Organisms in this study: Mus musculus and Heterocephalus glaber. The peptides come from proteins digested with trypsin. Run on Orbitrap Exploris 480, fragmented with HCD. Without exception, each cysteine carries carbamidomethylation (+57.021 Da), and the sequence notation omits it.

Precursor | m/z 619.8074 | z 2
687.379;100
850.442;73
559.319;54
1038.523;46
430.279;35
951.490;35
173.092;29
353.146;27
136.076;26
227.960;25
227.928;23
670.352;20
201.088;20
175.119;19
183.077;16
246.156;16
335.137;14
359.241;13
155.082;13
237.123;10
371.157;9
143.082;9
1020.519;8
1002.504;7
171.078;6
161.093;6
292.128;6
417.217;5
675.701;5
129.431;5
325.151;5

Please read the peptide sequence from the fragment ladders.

At charge 2+, a precursor m/z of 619.8074 gives a neutral mass of 1237.600 Da.

y-ion ladder, read starting at the C-terminus, from H2O plus a proton (19.018):
y1 175.119: +156.101 = R
y2 246.156: +71.037 = A
y3 359.241: +113.085 = L/I
y4 430.279: +71.038 = A
y5 559.319: +129.040 = E
y6 687.379: +128.060 = Q
y7 850.442: +163.063 = Y
y8 951.490: +101.048 = T
y9 1038.523: +87.033 = S
Interval from the last y ion to the full peptide (MH+): 200.08 = a gap that fits A + E (order open)

Putting the steps together: <200.08>STYQEALAR. This is not a full sequence. I and L are not distinguished.

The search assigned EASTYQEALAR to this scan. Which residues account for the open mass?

EA weighs 200.080, for the gap of 200.08.
The peptide's calculated mass is 1237.594 Da.

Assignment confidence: secure, 99%
Peaks accounted for: 175.12 is y1 | 246.16 is y2 | 359.24 is y3 | 430.28 is y4 | 559.32 is y5 | 687.38 is y6 | 850.44 is y7 | 951.49 is y8 | 1038.52 is y9 | 201.09 is b2 | 670.35 is y6-NH3 | 1020.52 is y9-H2O | 183.08 is b2-H2O | 371.16 is b4-H2O | 173.09 is a2 | 292.13 is internal-YQ | 136.08 is Y immonium